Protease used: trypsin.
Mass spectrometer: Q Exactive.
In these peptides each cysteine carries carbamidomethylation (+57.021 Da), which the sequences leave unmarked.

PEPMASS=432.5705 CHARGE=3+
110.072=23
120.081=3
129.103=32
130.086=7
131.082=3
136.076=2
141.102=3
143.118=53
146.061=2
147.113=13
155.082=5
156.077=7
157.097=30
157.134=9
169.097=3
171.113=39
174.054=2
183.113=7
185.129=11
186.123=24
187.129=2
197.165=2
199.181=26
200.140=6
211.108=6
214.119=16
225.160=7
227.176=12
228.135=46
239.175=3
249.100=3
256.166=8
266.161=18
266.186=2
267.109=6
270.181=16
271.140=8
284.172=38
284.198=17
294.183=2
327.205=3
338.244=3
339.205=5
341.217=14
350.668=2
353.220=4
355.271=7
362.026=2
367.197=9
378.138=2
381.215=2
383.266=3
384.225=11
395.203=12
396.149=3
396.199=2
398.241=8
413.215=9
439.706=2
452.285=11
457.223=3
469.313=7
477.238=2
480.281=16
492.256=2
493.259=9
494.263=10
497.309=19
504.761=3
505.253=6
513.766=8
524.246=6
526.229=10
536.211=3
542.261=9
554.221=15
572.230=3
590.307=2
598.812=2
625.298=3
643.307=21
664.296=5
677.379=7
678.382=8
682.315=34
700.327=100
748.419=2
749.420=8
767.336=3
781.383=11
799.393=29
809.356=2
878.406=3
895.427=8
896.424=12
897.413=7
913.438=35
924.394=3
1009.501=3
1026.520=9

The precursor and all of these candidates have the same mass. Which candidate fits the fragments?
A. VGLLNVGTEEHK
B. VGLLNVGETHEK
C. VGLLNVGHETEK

A, that is, VGLLNVGTEEHK.

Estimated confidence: 99%
Assigned peaks:
imm(H) 110.072
a2 129.103
y1-NH3 130.086
internal-GL-CO 143.118
y1 147.113
b2 157.097
internal-GL 171.113
internal-NV-CO 186.123
internal-NV-CO M+1 187.129
internal-LL-CO 199.181
internal-LN-CO 200.140
internal-NV 214.119
internal-LL 227.176
internal-LN 228.135
internal-EH-H2O 249.100
y2-H2O 266.161
internal-EH 267.109
b3 270.181
internal-NVG 271.140
y2 284.172
internal-GLL 284.198
internal-LNV 327.205
internal-LLN 341.217
y6^2 350.668
a4 355.271
internal-EEH-H2O 378.138
b4 383.266
internal-LNVG 384.225
y3-H2O 395.203
internal-EEH 396.149
internal-GLLN 398.241
y3 413.215
y8^2 457.223
a5 469.313
b5-NH3 480.281
b5 497.309
y9-H2O^2 504.761
y9-NH3^2 505.253
y9^2 513.766
y4-H2O 524.246
y4 542.261
y11-NH3^2 590.307
y11^2 598.812
y5-H2O 625.298
y5 643.307
y6-H2O 682.315
y6 700.327
y7-H2O 781.383
y7 799.393
y8-H2O 895.427
y8 913.438
y9-NH3 1009.501
y9 1026.520